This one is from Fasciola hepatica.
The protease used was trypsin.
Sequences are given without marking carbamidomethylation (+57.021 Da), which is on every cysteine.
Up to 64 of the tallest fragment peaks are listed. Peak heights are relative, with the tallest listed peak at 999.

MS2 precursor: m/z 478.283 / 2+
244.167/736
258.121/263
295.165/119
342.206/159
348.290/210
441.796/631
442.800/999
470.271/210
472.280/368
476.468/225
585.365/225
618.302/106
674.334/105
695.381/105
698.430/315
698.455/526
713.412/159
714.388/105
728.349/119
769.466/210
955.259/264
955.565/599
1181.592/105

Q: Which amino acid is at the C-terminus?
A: Lysine, i.e. K.

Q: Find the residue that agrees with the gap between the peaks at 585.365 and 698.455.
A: That is a gap of 113.090, so it matches leucine or isoleucine (L/I) (residue mass 113.084).

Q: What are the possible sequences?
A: WALIIDPK
How sure: 0.99

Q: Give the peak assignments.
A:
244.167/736 [y2]
258.121/263 [b2]
295.165/119 [n/a]
342.206/159 [int. IID]
348.290/210 [n/a]
441.796/631 [n/a]
442.800/999 [n/a]
470.271/210 [n/a]
472.280/368 [y4]
476.468/225 [n/a]
585.365/225 [y5]
618.302/106 [n/a]
674.334/105 [n/a]
695.381/105 [n/a]
698.430/315 [n/a]
698.455/526 [y6]
713.412/159 [n/a]
714.388/105 [n/a]
728.349/119 [n/a]
769.466/210 [n/a]
955.259/264 [n/a]
955.565/599 [precursor]
1181.592/105 [n/a]